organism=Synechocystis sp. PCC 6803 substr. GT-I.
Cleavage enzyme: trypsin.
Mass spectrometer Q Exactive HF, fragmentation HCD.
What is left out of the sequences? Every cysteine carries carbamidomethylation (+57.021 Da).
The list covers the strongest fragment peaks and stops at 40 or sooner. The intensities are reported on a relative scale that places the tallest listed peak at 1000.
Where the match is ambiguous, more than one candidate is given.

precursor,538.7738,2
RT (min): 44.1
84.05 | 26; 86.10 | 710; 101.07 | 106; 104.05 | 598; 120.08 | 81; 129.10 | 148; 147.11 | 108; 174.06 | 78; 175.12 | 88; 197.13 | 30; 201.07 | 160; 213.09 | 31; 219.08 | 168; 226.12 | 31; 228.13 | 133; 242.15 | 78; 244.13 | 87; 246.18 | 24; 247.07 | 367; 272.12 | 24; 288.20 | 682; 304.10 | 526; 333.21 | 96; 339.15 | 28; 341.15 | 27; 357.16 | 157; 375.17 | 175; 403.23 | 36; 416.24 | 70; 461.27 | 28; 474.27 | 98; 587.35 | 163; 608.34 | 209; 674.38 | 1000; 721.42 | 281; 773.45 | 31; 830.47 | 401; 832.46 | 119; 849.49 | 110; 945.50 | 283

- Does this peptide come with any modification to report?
  No modification to report.

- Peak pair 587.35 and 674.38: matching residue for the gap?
  Gap: 87.03 | Match: serine (S) | Residue mass: 87.03

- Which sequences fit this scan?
  MDGVSLADLR
Probability correct: 0.99
Other candidates: none found

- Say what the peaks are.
  175.12  y_1+
288.20  y_2+
403.23  y_3+
474.27  y_4+
587.35  y_5+
674.38  y_6+
773.45  y_7+
830.47  y_8+
945.50  y_9+
247.07  b_2+
304.10  b_3+
219.08  a_2+
226.12  int GVS-H2O
244.13  int GVS
272.12  int DGV
86.10  immonium L/I
104.05  immonium M
Probable co-eluting peptide: GGLQLFQSVK, 2+, precursor 538.81. Ions: y_1+ 147.11, b_3+ 228.13, y_2+ 246.18, y_3+ 333.21, y_4+ 461.27, y_5+ 608.34, y_6+ 721.42, y_7+ 849.49